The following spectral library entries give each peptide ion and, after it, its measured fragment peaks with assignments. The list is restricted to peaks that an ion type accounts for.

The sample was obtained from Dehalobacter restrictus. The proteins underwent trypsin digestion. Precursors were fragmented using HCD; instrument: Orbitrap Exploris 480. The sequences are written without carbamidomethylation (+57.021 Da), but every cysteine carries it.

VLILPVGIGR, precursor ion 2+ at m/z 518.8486
143.118 (55) internal-GI-CO
158.092 (39) y1-NH3+
169.133 (48) internal-PV-CO
171.113 (31) internal-GI
175.119 (138) y1+
183.149 (27) internal-LP-CO
185.165 (331) a2+
197.129 (66) internal-PV
199.180 (106) internal-LI-CO
211.144 (28) internal-LP
213.160 (541) b2+
227.176 (81) internal-LI
232.141 (25) y2+
254.150 (24) internal-PVG
299.688 (151) y6++
326.244 (205) b3+
367.234 (23) internal-LPVG
402.246 (66) y4+
501.316 (36) y5+
581.341 (51) y6-NH3+
598.367 (999) y6+
711.451 (322) y7+
824.535 (399) y8+
937.622 (37) y9+
How sure: firm

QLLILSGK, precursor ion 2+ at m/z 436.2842
129.102 (999) y1-H2O+
130.086 (426) y1-NH3+
147.113 (647) y1+
186.124 (115) y2-H2O+
187.108 (78) y2-NH3+
204.134 (397) y2+
214.154 (233) a2+
224.140 (240) b2-H2O+
242.150 (90) b2+
273.156 (80) y3-H2O+
291.167 (751) y3+
337.224 (214) b3-H2O+
338.207 (95) b3-NH3+
404.251 (749) y4+
427.279 (455) parent-H2O++
450.307 (134) b4-H2O+
517.340 (403) y5+
630.419 (431) y6+
How sure: firm

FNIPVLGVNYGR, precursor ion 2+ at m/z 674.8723
120.081 (852) immonium F
136.076 (300) immonium Y
143.118 (69) internal-LG-CO
169.134 (220) internal-PV-CO
171.113 (59) internal-LG
175.119 (202) y1+
183.149 (58) internal-IP-CO
185.165 (188) internal-VL-CO
197.129 (205) internal-PV
200.140 (68) internal-NI-CO
211.144 (51) internal-IP
213.160 (134) internal-VL
228.135 (70) internal-NI
234.124 (71) a2+
245.093 (119) b2-NH3+
262.119 (817) b2+
367.234 (57) internal-PVLG
487.775 (63) y9++
509.247 (57) y4+
665.336 (256) y6+
778.421 (267) y7+
877.491 (86) y8+
974.542 (999) y9+
1087.626 (59) y10+
How sure: firm